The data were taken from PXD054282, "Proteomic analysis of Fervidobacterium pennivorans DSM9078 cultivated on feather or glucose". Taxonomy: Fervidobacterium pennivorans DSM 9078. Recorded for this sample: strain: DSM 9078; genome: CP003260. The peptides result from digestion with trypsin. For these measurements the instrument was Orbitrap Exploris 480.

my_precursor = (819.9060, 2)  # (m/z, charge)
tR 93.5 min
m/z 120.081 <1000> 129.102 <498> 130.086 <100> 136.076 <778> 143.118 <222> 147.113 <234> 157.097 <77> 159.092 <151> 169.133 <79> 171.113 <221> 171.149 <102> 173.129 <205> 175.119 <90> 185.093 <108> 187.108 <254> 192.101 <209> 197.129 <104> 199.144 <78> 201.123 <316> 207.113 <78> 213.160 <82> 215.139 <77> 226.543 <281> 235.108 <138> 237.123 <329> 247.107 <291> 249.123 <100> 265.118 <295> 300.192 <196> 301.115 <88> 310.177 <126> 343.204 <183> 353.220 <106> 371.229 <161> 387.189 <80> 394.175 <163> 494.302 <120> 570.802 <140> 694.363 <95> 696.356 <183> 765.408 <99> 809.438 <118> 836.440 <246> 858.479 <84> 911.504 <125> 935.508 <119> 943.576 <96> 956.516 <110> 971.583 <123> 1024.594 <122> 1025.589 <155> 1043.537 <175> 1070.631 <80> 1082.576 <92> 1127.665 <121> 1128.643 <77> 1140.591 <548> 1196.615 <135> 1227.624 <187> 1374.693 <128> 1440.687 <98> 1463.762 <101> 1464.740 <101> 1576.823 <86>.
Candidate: YTFSPSFLSDALYK
Posterior probability: 99%
Mods: none
Molecular formula: C79H111N15O23
Theoretical neutral mass: 1637.7977 Da
Error: -0.2 ppm
Intensity explained: 58%
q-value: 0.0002
Measured neutral mass: 1637.797 Da
Order not fixed by the main ion series: Y1-T2, S9-D10, A11-L12
Annotation: imm(F) at 120.081, imm(Y) at 136.076, y(10) at 1140.591, y(1)-H2O at 129.102, a(2) at 237.123, internal-LS at 201.123, b(2) at 265.118, b(2)-H2O at 247.107, y(1) at 147.113, internal-LS-CO at 173.129, y(11) at 1227.624, y(6) at 696.356, y(9) at 1043.537, b(3)-H2O at 394.175, y(10)++ at 570.802, internal-FS at 235.108, y(12) at 1374.693, y(2) at 310.177, y(4) at 494.302, y(7) at 809.438, y(8) at 956.516, internal-SP at 185.093, y(1)-NH3 at 130.086, internal-TF at 249.123, internal-LSDA at 387.189, internal-FS-CO at 207.113, internal-SP-CO at 157.097